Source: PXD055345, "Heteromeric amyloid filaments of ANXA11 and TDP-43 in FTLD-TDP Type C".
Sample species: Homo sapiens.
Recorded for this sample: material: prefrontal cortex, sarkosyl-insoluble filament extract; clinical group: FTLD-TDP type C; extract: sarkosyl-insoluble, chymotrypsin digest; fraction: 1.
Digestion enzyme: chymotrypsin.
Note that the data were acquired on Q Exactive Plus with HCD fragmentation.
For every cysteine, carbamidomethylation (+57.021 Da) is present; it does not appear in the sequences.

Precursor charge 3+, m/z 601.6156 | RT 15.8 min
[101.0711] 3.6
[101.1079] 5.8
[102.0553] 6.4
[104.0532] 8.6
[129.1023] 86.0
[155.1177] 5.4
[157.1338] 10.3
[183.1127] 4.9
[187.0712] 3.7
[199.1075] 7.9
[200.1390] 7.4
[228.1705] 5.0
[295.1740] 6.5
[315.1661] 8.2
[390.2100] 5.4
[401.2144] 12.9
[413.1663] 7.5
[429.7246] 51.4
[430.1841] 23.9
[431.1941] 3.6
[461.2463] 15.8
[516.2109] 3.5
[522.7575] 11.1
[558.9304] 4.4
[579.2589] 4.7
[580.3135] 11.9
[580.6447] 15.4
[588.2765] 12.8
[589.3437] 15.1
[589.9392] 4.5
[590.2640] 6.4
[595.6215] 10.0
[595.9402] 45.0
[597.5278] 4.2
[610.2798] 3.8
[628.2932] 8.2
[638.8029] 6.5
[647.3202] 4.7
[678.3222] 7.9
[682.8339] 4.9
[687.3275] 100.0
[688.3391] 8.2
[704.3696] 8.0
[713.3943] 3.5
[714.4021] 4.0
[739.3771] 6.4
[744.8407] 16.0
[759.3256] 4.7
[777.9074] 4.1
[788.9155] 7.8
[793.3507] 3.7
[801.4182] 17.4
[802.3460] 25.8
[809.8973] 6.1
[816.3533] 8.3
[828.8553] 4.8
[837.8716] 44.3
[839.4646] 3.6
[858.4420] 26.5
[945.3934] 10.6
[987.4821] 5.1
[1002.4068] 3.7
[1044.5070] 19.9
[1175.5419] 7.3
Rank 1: KADDPTMGEGPDKARSQ
Confidence: 0.99
Other possibilities: none in contention
PTMs: none; Chemical formula: C72H119N23O29S; Bond coverage: 14 of 16; Protein match: Syntaxin-binding protein 1 (STXBP1, P61764); Termini: one end was not made by the enzyme; Order not fixed by the main ion series: R15-Q17
Matched peaks:
y(13)++	687.33
y(8)++	429.72
precursor-NH3+++	595.94
y(16)++	837.87
y(8)	858.44
y(15)++	802.35
y(10)	1044.51
y(7)	801.42
y(14)++	744.84
y(4)	461.25
y(5)	589.34
y(7)++	401.21
y(11)++	588.28
y(10)++	522.76
b(9)	945.39
Imm-M	104.05
b(8)	816.35
b(3)	315.17
b(6)	628.29
y(6)	704.37
y(13)-H2O++	678.32
PT internal	199.11
b(4)-NH3	413.17
b(2)	200.14
y(11)	1175.54
y(5)++	295.17
y(12)++	638.80
Imm-E	102.06
a(1)	101.11
y(3)	390.21
y(9)	987.48
b(2)-NH3	183.11
b(7)	759.33
b(6)-H2O	610.28
AD internal	187.07
y(15)-H2O++	793.35
Imm-Q	101.07
PTMGE internal	516.21